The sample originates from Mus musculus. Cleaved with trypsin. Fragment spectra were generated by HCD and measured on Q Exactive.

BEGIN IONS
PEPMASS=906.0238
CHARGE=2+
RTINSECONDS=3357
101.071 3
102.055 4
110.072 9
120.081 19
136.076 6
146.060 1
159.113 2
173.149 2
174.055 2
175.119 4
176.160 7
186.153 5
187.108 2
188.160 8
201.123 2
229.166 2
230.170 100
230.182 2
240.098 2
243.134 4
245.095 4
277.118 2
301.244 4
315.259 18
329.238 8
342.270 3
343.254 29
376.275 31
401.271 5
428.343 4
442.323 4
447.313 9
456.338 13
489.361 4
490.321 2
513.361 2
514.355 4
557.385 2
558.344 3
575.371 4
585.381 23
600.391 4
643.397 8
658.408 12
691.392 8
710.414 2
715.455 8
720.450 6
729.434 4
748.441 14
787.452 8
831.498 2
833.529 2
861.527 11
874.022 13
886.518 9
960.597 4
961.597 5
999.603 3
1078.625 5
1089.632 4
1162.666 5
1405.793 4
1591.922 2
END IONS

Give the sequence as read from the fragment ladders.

The precursor has m/z 906.0238 and charge 2+, which gives a neutral mass of 1810.033 Da.

The y series goes from the C-terminus, and its starting value is water plus a proton (19.018):
y1 376.275: +357.257 = K(+229.16)
y2 447.313: +71.038 = A
y3 575.371: +128.058 = Q
Remaining mass between the last y ion and MH+: 1235.67 = a gap of unknown composition

Reading the b ions from the N-terminus, with a proton (1.007) as the start:
b1 343.254: +342.247 = L/I with the terminal +229.16
b2 456.338: +113.084 = L/I
b3 585.381: +129.043 = perhaps E
b4 748.441: +163.060 = Y
b5 861.527: +113.086 = L/I
b6 960.597: +99.070 = V
b7 1089.632: +129.035 = E

Across the two ladders, b 1089.632 to the complement of y 575.371: 147.04 = M(+15.99)

Together the steps give [TMT6plex]-LL<gap 129.043>YLVEM[Oxidation]QAK[TMT6plex], with each open stretch written as its mass. L = Leu or Ile.

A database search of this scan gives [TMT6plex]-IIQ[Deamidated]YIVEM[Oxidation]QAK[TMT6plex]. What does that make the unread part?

129.043 = Q[Deamidated] (calculated 129.043)
Total: 1810.032 Da calculated, 1810.033 Da from the precursor.

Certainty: 99%
Fragment annotation: 101.071 -> immonium Q | 102.055 -> immonium E | 136.076 -> immonium Y | 230.170 -> tag ion | 315.259 -> a1 | 343.254 -> b1 | 376.275 -> y1 | 428.343 -> a2 | 447.313 -> y2 | 456.338 -> b2 | 557.385 -> a3 | 558.344 -> y3-NH3 | 575.371 -> y3 | 585.381 -> b3 | 658.408 -> y4-CH4SO | 720.450 -> a4 | 748.441 -> b4 | 787.452 -> y5-CH4SO | 833.529 -> a5 | 861.527 -> b5 | 874.022 -> precursor-CH4SO++ | 886.518 -> y6-CH4SO | 960.597 -> b6 | 999.603 -> y7-CH4SO | 1089.632 -> b7 | 1162.666 -> y8-CH4SO